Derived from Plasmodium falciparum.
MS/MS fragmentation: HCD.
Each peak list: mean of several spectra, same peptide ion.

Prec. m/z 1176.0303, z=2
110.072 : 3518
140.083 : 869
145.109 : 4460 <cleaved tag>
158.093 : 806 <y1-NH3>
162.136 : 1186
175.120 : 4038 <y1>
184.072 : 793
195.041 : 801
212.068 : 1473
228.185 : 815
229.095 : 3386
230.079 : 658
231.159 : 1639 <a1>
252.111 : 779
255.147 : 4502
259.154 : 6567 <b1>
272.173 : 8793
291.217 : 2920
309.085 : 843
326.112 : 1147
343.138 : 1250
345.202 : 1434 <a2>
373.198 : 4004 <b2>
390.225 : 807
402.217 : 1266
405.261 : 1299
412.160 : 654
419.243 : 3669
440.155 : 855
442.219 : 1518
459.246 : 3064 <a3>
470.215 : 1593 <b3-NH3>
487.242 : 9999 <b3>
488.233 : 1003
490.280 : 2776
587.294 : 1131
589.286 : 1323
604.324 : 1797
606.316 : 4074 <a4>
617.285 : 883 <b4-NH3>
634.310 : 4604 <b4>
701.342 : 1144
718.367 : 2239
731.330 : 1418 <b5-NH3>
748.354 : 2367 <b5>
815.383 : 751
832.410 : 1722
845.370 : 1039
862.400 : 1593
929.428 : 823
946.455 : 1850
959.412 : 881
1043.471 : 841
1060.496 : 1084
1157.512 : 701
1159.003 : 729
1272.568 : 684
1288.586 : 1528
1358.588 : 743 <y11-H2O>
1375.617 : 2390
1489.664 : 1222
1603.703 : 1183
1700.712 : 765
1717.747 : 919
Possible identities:
1. [+144.1021]-NNNFNININDSY[+79.9663]STNINR | weak
2. [+144.1021]-NNNFNININDS[+79.9663]YSTNINR | very weak
3. [+144.1021]-NNNFNININDSYS[+79.9663]TNINR | very weak
Positional isomers that this scan does not fully resolve.